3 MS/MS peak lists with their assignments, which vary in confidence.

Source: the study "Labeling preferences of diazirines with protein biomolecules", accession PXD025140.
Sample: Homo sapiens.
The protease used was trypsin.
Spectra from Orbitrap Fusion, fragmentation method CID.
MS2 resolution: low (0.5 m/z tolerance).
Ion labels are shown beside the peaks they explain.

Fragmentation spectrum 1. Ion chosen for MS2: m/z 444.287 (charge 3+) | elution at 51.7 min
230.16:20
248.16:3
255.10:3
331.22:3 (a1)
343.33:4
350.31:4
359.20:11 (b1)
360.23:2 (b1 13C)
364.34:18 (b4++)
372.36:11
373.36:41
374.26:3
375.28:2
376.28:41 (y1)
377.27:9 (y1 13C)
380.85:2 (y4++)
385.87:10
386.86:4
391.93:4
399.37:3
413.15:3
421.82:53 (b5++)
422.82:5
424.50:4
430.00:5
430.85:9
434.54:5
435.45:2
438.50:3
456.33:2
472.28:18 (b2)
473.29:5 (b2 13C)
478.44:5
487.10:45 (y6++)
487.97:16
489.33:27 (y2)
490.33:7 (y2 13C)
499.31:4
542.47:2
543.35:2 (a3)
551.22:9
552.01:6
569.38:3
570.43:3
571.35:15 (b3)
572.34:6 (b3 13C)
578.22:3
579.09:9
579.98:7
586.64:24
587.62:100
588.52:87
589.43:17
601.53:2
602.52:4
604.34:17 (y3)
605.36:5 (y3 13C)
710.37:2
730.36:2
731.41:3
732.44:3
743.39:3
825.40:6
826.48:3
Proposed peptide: [+229.1629]-EIVRDIK[+229.1629]
Conf.: probable

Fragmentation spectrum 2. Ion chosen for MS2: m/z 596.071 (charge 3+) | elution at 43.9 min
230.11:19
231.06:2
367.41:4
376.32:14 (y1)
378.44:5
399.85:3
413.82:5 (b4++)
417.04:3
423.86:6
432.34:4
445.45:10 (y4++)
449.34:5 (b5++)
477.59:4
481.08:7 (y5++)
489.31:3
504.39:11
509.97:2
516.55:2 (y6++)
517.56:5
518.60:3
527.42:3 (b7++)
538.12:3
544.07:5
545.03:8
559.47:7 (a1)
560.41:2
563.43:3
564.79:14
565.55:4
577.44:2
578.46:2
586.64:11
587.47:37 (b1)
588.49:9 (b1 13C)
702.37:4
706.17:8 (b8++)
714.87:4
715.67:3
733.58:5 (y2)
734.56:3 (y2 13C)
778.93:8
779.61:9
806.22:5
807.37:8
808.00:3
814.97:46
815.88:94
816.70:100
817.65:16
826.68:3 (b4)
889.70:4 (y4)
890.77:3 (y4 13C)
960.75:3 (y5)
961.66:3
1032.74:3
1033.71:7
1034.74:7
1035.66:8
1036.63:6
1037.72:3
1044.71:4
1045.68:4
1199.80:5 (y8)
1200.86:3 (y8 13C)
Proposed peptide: [+229.1629]-K[+229.1629]PAAAGVK[+229.1629]K[+229.1629]
Conf.: confident

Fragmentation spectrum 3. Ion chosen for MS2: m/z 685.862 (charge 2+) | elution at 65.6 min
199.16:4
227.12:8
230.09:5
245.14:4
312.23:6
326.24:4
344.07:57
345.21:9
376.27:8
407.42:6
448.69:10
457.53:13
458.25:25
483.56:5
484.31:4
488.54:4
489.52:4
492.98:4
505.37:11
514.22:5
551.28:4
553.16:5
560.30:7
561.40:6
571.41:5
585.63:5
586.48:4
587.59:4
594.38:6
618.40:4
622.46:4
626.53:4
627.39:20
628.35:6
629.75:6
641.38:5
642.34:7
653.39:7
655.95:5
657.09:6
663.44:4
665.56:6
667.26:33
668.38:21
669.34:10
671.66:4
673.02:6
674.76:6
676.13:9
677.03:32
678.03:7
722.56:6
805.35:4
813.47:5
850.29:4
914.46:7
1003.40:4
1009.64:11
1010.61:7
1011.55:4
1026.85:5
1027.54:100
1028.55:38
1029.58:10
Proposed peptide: unknown